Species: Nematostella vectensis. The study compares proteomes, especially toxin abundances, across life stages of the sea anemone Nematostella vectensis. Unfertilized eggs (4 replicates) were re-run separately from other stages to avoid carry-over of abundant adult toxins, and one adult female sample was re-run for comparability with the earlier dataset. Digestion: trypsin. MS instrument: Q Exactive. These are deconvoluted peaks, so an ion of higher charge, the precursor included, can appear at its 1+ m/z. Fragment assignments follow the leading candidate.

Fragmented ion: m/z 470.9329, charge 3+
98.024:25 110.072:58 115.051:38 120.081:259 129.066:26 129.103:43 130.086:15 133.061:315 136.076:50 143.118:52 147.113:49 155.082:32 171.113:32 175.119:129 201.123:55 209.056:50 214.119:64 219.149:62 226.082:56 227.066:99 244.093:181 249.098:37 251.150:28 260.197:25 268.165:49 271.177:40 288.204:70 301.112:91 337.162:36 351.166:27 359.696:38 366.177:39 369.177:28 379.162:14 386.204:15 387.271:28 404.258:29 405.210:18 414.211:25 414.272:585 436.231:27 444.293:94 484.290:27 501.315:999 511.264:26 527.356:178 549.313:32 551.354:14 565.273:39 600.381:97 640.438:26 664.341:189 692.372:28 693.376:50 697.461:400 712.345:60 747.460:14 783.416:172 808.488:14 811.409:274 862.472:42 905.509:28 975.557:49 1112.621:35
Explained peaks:
y1 +R: 175.119
y2 +L: 288.204
y3 +V: 387.271
y4 +G: 444.293
y5 +G: 501.315
y6 +V: 600.381
y8 +DF: 862.472
y9 +L: 975.557
y10 +H: 1112.621
b2 +VA: 171.113
b4 +QH: 436.231
b5 +L: 549.313
b6 +D: 664.341
b7 +F: 811.409
y5-NH3: 484.290
a2: 143.118
a3: 271.177
a7: 783.416
internal-GG: 115.051
internal-VGG: 214.119
internal-HL: 251.150
internal-AQH: 337.162
internal-HLD: 366.177
Imm-H: 110.072
Imm-F: 120.081
Peptide matches: {"VAQHLDFVGGVLR": 0.99}
Modified residues: none
Bond coverage: 11 of 12
Source protein: Tripeptidyl-peptidase 1 (NEMVEDRAFT_v1g242624, A7S3J9)
Location: 176-188
Taxon: Nematostella vectensis
Precursor neutral mass: 1409.777 Da
Order taken from the database: V1-A2